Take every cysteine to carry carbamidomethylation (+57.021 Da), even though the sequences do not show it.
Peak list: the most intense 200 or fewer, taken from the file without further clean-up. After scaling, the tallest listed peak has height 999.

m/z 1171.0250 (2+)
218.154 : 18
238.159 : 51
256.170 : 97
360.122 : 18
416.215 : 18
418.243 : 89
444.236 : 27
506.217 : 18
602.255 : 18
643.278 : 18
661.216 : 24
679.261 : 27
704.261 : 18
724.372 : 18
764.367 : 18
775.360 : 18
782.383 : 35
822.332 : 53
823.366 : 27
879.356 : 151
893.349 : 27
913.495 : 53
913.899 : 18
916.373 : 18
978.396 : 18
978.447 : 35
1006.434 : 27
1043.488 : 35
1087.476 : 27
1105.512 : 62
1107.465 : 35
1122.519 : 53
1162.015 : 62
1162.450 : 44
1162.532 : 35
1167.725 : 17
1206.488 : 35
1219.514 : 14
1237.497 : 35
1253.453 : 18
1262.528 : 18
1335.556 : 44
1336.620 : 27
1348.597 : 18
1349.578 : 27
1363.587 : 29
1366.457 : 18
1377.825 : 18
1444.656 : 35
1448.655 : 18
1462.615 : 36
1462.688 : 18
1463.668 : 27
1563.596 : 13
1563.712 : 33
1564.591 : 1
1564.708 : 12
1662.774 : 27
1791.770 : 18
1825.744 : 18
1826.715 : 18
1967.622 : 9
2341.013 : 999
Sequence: M[Oxidation]ATETEVDLVEEVGPNS[Phospho]PEAK
Match confidence: 0.90
Share of listed intensity explained: 63%; Backbone bonds with an ion: 12 of 20; Neutral mass: 2340.035 Da; Stretches of unproven order: M1-T5, P15-S17, P18-E19, A20-K21
Marked peaks:
| m/z | ion |
|---|---|
| 218.154 | y2 |
| 444.236 | y4 |
| 679.261 | b6 |
| 724.372 | y7-H3PO4 |
| 822.332 | y7 |
| 823.366 | y15-NH3^2+ |
| 879.356 | y8 |
| 893.349 | b8 |
| 978.447 | y9 |
| 1006.434 | b9 |
| 1087.476 | b10-H2O |
| 1105.512 | b10 |
| 1107.465 | y10 |
| 1162.015 | prec-H2O^2+ |
| 1335.556 | y12 |
| 1363.587 | b12 |
| 1444.656 | b13-H2O |
| 1448.655 | y13 |
| 1462.688 | b13 |
| 1563.712 | y14 |
| 1564.708 | y14 iso1 |
| 1662.774 | y15 |
| 1791.770 | y16 |
| 2341.013 | prec |

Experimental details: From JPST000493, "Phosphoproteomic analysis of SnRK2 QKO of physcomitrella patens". Sample conditions: organism: Physcomitrella patens. The digesting enzyme was trypsin. The peptides were measured on TripleTOF 5600.